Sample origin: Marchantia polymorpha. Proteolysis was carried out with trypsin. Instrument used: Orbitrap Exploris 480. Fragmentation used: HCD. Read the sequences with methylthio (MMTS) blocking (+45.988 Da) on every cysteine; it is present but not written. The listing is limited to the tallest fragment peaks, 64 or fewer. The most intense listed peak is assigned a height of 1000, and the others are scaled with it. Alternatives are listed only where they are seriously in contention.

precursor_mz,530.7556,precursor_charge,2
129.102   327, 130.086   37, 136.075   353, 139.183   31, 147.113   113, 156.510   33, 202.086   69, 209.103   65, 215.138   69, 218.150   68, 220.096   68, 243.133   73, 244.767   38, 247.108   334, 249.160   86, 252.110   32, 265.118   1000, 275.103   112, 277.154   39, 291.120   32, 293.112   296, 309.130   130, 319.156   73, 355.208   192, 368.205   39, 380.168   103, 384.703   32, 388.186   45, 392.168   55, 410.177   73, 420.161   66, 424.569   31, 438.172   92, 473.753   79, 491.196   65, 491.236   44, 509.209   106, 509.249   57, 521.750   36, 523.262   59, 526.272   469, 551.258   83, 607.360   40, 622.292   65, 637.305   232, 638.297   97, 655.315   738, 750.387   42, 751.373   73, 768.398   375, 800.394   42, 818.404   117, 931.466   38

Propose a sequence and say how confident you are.
EYIEGNHAK (confidence 99%)

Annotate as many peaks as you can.
129.102,y1-H2O
130.086,y1-NH3
136.075,immonium Y
147.113,y1
209.103,internal HA
215.138,internal IE-CO
218.150,y2
243.133,internal IE
249.160,internal YI-CO
252.110,internal NH
265.118,a2
275.103,b2-H2O
277.154,internal YI
293.112,b2
309.130,internal GNH
319.156,y6-H2O 2+
355.208,y3
380.168,internal GNHA
384.703,y7 2+
388.186,b3-H2O
438.172,internal EGNH
509.249,y5-NH3
521.750,precursor-H2O 2+
526.272,y5
637.305,y6-H2O
655.315,y6
750.387,y7-H2O
751.373,y7-NH3
768.398,y7
931.466,y8

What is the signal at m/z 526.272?
m/z 526.272 represents y5, namely the last 5 residues (GNHAK), charge 1+.

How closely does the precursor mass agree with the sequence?
The deviation from the calculated m/z of 530.7565 is -1.8 ppm.

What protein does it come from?
3-oxo-5-alpha-steroid 4-dehydrogenase C-terminal domain-containing protein (Mp_1g18200, A0AAF6ARH1), residues 69 to 77 (other genes whose proteins hold it: 1).

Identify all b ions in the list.
b2.